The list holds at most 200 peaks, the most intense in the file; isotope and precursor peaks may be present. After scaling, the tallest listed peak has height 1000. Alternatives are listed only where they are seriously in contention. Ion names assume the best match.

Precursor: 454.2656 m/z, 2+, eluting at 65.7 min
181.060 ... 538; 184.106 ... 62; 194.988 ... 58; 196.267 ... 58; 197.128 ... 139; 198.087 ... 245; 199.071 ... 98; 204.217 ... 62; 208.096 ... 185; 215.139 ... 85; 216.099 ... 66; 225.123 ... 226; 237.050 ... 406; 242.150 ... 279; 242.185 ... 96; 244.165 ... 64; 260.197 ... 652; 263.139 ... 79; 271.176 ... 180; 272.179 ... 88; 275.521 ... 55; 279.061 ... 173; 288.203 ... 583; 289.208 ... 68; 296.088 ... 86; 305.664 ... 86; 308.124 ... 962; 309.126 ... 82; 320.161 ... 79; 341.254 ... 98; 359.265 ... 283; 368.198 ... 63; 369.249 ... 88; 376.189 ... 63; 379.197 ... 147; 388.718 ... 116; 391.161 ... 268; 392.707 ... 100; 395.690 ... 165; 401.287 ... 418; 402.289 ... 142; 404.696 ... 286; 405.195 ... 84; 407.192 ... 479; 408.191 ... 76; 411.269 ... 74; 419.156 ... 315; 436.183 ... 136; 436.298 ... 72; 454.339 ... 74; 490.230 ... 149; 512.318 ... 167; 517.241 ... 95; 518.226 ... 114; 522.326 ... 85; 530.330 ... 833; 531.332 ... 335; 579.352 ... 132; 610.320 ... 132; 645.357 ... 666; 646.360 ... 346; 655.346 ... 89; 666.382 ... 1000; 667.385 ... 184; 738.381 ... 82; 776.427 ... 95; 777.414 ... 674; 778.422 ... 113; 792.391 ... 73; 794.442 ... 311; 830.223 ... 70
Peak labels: 666.382 is y6, 308.124 is SGY internal, 777.414 is y7-NH3, 260.197 is y2, 407.192 is SGYV internal, 794.442 is y7, 359.265 is y3, 242.150 is b2, 225.123 is b2-NH3, 667.385 is y6 isotope, 436.183 is QSGY internal, 579.352 is y5, 388.718 is y7-H2O^2+, 778.422 is y7-NH3 isotope, 341.254 is y3-H2O, 242.185 is y2-H2O, 776.427 is y7-H2O, 522.326 is y4, 309.126 is SGY internal isotope, 320.161 is GYV internal
ID: IQSGYVLK 99%
Modifications: none
Calculated monoisotopic mass: 906.5175 Da
Bonds covered: 6 of 7
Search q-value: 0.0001
Source protein: Chaperonin, 10 kDa (groES-2, Q8KEW3)
Protein positions: 47-54
Taxon: Chlorobaculum tepidum
Neutral mass: 906.517 Da
Further peaks fit a co-eluting peptide: NM(+15.99)DEILR/2 at m/z 453.72, with 288.203 is y2, 401.287 is y3, 530.330 is y4, 645.357 is y5, 792.391 is y6

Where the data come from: Organism of origin: Chlorobaculum tepidum TLS. Experimental condition: material: whole cell lysate; time: 40 hours post incubation. The peptides result from digestion with trypsin. The peptide ions were fragmented by HCD.